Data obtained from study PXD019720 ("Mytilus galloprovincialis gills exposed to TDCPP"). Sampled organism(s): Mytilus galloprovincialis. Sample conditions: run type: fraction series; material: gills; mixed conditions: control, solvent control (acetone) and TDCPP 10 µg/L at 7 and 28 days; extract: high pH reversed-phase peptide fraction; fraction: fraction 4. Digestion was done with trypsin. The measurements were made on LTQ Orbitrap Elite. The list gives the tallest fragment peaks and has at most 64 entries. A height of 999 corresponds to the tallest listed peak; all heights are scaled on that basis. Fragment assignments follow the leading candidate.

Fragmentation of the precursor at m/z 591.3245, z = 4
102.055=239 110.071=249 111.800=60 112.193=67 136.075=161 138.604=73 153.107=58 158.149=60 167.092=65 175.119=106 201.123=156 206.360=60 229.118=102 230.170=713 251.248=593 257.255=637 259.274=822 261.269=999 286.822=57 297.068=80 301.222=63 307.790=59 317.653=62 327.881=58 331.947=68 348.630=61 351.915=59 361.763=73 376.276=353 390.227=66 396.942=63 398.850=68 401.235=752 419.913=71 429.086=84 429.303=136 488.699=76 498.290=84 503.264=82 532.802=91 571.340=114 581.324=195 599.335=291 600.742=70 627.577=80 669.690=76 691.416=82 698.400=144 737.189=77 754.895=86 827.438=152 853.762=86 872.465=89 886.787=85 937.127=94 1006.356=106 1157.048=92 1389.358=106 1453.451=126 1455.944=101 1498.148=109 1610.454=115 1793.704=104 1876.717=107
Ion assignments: 175.119 = y1; 401.235 = b2; 498.290 = b3; 599.335 = b4; 698.400 = b5; 827.438 = b6; 581.324 = b4-H2O; 571.340 = a4; 102.055 = Imm-E; 230.170 = whole tag
Best candidate: (tmt)-GNPTVEVDLNTEK(tmt)GQFR
Posterior probability: 90%
PTMs: a TMT 6/10/11-plex tag on the N-terminus and a TMT 6/10/11-plex tag on K13; Chemical formula: C97[13C]8H170N26[15N]2O33; Error: -0.2 ppm; Explained intensity: 27%; Bonds covered: 6 of 16; Organism: Mytilus galloprovincialis